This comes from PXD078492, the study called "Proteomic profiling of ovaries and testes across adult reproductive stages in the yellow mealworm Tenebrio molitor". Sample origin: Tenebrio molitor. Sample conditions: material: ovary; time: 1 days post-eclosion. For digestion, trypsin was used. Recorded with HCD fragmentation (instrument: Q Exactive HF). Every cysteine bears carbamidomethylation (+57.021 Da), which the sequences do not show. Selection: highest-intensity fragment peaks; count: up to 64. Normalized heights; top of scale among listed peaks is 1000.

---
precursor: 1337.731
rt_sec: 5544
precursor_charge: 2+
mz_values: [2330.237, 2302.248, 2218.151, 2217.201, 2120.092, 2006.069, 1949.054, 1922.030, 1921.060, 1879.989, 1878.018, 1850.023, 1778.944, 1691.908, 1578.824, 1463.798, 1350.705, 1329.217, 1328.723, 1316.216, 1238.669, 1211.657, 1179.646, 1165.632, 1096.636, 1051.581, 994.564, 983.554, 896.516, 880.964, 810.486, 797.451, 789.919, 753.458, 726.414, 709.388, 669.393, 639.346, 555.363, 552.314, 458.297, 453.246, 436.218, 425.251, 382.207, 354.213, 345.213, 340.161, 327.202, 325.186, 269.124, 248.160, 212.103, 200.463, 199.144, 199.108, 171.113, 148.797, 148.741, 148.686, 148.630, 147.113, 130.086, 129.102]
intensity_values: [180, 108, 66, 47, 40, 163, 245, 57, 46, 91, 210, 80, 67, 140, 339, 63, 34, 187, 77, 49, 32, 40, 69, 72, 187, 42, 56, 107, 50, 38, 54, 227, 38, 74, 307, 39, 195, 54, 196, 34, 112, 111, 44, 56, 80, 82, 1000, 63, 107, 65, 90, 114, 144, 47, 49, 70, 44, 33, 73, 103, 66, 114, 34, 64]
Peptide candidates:
1) VVISRPTGPSGQGNLDISVAGPNIPTK - 99%
Modified residues: none
Theoretical neutral mass: 2673.4450 Da
Share of listed intensity explained: 86%
Backbone bonds with an ion: 19 of 26
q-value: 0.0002
Measured neutral mass: 2673.447 Da
Stretches of unproven order: I3-R5, P6-T7, P9-S10, G13-N14, P22-N23
Fragment assignments: 129.102 [y1-H2O], 130.086 [y1-NH3], 147.113 [y1], 171.113 [int. VA], 199.108 [int. PT], 199.144 [b2], 212.103 [int. PN], 248.160 [y2], 269.124 [int. GPN], 325.186 [int. PNI], 327.202 [y3-H2O], 340.161 [int. AGPN], 345.213 [y3], 382.207 [int. GPNI], 458.297 [y4], 555.363 [b5], 669.393 [y6], 709.388 [y7-NH3], 726.414 [y7], 753.458 [b7], 789.919 [b16 2+], 797.451 [y8], 810.486 [b8], 880.964 [b18-H2O 2+], 896.516 [y9], 983.554 [y10], 994.564 [b10], 1051.581 [b11], 1096.636 [y11], 1165.632 [b24 2+], 1179.646 [b12], 1211.657 [y12], 1238.669 [y25 2+], 1328.723 [parent-H2O 2+], 1329.217 [parent-NH3 2+], 1350.705 [b14], 1463.798 [b15], 1578.824 [b16], 1691.908 [b17], 1778.944 [b18], 1850.023 [a19], 1878.018 [b19], 1921.060 [a20], 1922.030 [y20], 1949.054 [b20], 2006.069 [b21], 2120.092 [y22], 2302.248 [a24], 2330.237 [b24]